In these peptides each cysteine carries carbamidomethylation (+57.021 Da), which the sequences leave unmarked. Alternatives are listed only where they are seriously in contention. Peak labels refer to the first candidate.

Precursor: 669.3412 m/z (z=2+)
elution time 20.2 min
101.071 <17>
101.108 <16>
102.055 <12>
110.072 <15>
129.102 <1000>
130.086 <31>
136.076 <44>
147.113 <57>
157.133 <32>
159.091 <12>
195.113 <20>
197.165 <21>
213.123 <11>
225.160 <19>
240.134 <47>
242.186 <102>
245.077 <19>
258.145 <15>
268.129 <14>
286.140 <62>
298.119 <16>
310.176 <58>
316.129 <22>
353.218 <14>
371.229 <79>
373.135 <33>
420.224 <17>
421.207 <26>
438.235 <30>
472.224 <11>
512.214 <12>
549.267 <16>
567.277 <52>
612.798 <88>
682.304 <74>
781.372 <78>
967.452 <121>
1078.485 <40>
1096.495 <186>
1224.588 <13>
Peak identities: 129.102 [y1-H2O], 1096.495 [y8], 967.452 [y7], 242.186 [b2], 612.798 [y9²⁺], 371.229 [b3], 781.372 [y6], 682.304 [y5], 310.176 [y2], 147.113 [y1], 567.277 [y4], 240.134 [int(KE-H2O)], 136.076 [Imm-Y], 1078.485 [y8-H2O], 373.135 [int(DEQ)], 130.086 [y1-NH3], 438.235 [y3], 421.207 [y3-NH3], 316.129 [int(EW)], 225.160 [b2-NH3], 245.077 [int(DE)], 101.071 [Imm-Q], 420.224 [y3-H2O], 549.267 [y4-H2O], 298.119 [int(EW-H2O)], 101.108 [Imm-K], 258.145 [int(KE)], 353.218 [b3-H2O], 1224.588 [y9], 159.091 [Imm-W], 102.055 [Imm-E]
Peptide: IKEWVDEQYK (99%)
Modifications: none
Calculated mass: 1336.6663 Da
Explained intensity: 92%
Bond coverage: 9 of 9
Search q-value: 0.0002
Taxon: Acetivibrio thermocellus
Observed mass: 1336.668 Da

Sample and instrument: The sample: organism: SEM1b microbial consortium (Ruminiclostridium thermocellum, Coprothermobacter proteolyticus, Methanothermobacter thermautotrophicus and others); material: cells from culture; medium: spruce cellulose medium; time: 23 h. The peptides come from proteins digested with trypsin. Fragmentation: HCD; instrument: Q Exactive.